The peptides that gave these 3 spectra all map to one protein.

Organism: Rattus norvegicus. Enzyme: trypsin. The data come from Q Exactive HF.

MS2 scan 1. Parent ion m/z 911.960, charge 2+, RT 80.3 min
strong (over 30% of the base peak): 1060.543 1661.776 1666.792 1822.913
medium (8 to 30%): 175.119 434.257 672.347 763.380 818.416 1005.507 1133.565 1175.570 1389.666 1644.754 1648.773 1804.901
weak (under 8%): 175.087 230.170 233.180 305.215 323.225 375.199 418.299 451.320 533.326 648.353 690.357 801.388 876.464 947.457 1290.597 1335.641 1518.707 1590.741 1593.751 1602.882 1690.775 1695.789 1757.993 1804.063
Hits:
#1 [TMTpro]-EVDDLEQW[Oxidation]IAER [high]
Annotated peaks: 175.12 (y1), 305.22 (whole tag), 375.20 (y3), 434.26 (b1), 533.33 (b2), 648.35 (b3), 672.35 (y5-H2O), 690.36 (y5), 763.38 (b4), 801.39 (y6-NH3), 818.42 (y6), 876.46 (b5), 947.46 (y7), 1005.51 (b6), 1060.54 (y8), 1133.57 (b7), 1175.57 (y9), 1290.60 (y10), 1335.64 (b8), 1389.67 (y11), 1822.91 (precursor)

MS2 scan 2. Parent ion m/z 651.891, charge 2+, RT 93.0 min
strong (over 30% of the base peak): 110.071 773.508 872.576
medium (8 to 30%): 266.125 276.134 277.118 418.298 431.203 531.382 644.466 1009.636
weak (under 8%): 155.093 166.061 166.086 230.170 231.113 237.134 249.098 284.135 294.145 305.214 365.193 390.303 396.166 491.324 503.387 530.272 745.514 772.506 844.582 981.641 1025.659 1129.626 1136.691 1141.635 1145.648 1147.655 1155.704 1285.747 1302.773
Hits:
#1 [TMTpro]-LILEVHQF [very high]
Annotated peaks: 110.07 (immonium H), 166.09 (y1), 237.13 (int(VH)), 266.13 (int(HQ)), 276.13 (y2-H2O), 277.12 (y2-NH3), 294.15 (y2), 305.21 (whole tag), 365.19 (int(VHQ)), 390.30 (a1), 418.30 (b1), 431.20 (y3), 503.39 (a2), 530.27 (y4), 531.38 (b2), 644.47 (b3), 745.51 (a4), 773.51 (b4), 844.58 (a5), 872.58 (b5), 981.64 (a6), 1009.64 (b6), 1302.77 (precursor)

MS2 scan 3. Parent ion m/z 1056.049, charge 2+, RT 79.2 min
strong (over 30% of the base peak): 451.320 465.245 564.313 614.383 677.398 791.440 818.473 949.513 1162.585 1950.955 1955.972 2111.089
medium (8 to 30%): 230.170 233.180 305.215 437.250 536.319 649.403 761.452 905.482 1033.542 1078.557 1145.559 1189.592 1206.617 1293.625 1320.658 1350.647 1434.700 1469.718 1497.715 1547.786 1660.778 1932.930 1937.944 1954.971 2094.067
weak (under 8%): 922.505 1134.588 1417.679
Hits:
#1 [TMTpro]-C[Carbamidomethyl]VINNQEMGFYK[TMTpro] [very high]
Annotated peaks: 305.22 (whole tag), 437.25 (a1), 451.32 (y1), 465.25 (b1), 536.32 (a2), 564.31 (b2), 614.38 (y2), 649.40 (a3), 677.40 (b3), 761.45 (y3), 791.44 (b4), 818.47 (y4), 905.48 (b5), 949.51 (y5), 1033.54 (b6), 1078.56 (y6), 1134.59 (a7), 1145.56 (b7-NH3), 1162.59 (b7), 1189.59 (y7-NH3), 1206.62 (y7), 1293.63 (b8), 1320.66 (y8), 1350.65 (b9), 1417.68 (y9-NH3), 1434.70 (y9), 1469.72 (a10), 1497.72 (b10), 1547.79 (y10), 1660.78 (b11), 2111.09 (precursor)

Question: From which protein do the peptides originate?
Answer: Spectrin beta chain (Sptbn1, A6JQC5).